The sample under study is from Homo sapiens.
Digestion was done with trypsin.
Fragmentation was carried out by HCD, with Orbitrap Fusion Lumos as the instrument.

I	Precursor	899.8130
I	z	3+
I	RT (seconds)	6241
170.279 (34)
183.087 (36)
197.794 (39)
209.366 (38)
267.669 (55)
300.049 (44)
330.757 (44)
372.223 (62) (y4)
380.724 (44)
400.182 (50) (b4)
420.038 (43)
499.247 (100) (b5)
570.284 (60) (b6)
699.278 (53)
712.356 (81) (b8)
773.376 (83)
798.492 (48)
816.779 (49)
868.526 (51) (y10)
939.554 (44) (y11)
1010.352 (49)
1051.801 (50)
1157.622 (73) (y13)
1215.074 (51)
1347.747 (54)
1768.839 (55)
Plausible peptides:
* (cam)-AAEAVAAAVGTGATTAAVM(ox)AAAGIAAIGPAK	less likely, 35%
* other	more likely than not, 65%
Measured neutral mass: 2696.417 Da